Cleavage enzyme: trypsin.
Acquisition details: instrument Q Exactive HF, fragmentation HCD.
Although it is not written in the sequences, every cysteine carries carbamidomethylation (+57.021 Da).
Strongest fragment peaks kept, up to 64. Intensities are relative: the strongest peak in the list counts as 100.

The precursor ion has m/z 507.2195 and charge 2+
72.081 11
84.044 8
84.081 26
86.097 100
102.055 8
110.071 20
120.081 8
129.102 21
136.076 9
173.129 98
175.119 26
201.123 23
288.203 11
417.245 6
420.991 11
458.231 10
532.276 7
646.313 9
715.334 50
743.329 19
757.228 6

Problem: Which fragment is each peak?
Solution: y(1) +R (175.119), y(2) +L (288.203), y(3) +E (417.245), y(4) +D (532.276), y(5) +N (646.313), b(2) +SL (201.123), y(6)-H3PO4 (715.334), a(2) (173.129), p-H3PO4++ (458.231), immonium E-H2O (84.044), immonium L/I (86.097), immonium E (102.055)

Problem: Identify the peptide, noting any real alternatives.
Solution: SLS[Phospho]NDELR
Match confidence: confident

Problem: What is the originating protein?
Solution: WD repeat-containing protein 44 (sym-4, G5EEV4), residues 465 to 472.